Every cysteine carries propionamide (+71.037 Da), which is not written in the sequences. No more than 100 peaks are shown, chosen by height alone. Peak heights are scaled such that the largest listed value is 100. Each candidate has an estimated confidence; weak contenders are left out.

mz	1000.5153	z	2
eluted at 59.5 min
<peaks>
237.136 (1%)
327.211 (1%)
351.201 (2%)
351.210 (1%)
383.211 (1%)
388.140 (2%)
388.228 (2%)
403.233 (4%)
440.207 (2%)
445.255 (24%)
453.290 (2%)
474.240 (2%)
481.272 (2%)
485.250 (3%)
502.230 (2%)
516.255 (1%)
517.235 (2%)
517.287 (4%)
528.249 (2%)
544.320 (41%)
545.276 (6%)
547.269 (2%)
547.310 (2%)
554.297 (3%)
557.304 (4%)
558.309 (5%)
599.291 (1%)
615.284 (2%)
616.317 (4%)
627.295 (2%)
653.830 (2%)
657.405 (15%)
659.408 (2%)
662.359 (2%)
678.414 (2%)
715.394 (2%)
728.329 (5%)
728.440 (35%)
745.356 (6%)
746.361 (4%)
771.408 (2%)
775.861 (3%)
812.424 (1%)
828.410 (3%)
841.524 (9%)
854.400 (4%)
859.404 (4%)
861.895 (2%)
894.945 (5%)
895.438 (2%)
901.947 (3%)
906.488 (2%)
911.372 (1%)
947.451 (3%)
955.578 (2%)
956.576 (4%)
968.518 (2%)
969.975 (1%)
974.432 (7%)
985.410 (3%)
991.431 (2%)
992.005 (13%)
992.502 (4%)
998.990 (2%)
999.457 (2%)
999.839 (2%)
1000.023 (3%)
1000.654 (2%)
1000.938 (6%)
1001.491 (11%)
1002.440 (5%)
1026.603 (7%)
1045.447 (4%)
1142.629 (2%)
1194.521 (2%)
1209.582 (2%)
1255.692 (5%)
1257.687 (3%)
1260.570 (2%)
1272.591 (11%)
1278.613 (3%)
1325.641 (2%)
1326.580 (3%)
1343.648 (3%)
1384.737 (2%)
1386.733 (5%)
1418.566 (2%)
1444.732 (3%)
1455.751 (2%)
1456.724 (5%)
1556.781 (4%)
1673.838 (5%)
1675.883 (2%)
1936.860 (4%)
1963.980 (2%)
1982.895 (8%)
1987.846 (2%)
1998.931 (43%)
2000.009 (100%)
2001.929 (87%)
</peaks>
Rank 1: VLNM(+15.99)AAENDANIAIVGNVR, 99%
PTMs: oxidation on M4 | Theoretical neutral mass: 1999.0157 Da | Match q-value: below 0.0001 | From protein: Neurexin-1 (NRXN1, Q9ULB1) | Location: 1277-1295 | Organism: Homo sapiens | Neutral mass: 1999.016 Da | Residues whose order the peaks leave open: V1-N3, N17-R19
Marked peaks: 388.228 [y3], 445.255 [y4], 474.240 [b4], 528.249 [b5-NH3], 544.320 [y5], 545.276 [b5], 599.291 [b6-NH3], 616.317 [b6], 657.405 [y6], 728.329 [b7-NH3], 728.440 [y7], 745.356 [b7], 746.361 [b7 M+1], 828.410 [y16-H2O^2+], 841.524 [y8], 859.404 [b8], 955.578 [y9], 968.518 [prec-CH4SO^2+], 974.432 [b9], 992.005 [prec-NH3^2+], 992.502 [prec-NH3^2+ M+1], 1026.603 [y10], 1045.447 [b10], 1255.692 [y12], 1272.591 [b12], 1325.641 [b13-H2O], 1326.580 [b13-NH3], 1343.648 [b13], 1384.737 [y13], 1455.751 [y14], 1456.724 [b14], 1673.838 [y16]

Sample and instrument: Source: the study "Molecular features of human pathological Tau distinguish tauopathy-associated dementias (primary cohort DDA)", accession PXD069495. This sample is of Homo sapiens origin. Sample details: material: cerebral cortex; clinical group: chronic traumatic encephalopathy; extract: sarkosyl-insoluble fraction. The protein sample was treated with trypsin for digestion. Analysis was carried out on timsTOF Pro.